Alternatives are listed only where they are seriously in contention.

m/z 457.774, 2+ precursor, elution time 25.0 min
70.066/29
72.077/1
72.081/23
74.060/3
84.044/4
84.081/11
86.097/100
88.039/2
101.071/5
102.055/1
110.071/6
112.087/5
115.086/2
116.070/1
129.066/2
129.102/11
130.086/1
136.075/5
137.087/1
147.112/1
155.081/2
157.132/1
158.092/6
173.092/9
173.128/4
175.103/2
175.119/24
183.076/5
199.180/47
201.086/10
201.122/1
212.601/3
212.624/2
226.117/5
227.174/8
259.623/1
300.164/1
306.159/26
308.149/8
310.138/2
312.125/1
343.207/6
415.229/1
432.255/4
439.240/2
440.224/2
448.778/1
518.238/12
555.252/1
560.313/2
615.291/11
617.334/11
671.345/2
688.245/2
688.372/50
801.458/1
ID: LLAGQSGLR
Reliability: almost certain, 99%
Calculated mass: 913.5345 Da; Intensity explained: 56%; Protein: 3-oxoacyl-[acyl-carrier-protein] synthase 2 (HYPDE_26548, N0BA67); Precursor neutral mass: 913.533 Da
Annotation: 86.10 imm(L/I); 688.37 y7; 199.18 a2; 175.12 y1; 617.33 y6; 227.17 b2; 158.09 y1-NH3; 101.07 imm(Q); 112.09 imm(R-NH3); 432.26 y4; 84.04 imm(Q-NH3); 671.35 y7-NH3; 129.07 internal AG; 560.31 y5; 801.46 y8; 300.16 y6-H2O 2+; 415.23 y4-NH3

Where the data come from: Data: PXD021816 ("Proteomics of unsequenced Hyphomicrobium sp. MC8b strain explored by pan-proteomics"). The sample under study is from Hyphomicrobium sp. MC8b. The sample: strain: MC8b; material: cells; medium: mineral minimal medium; time: exponential phase; genome: PRJEB40967. The digestion used trypsin. The data come from Q Exactive HF.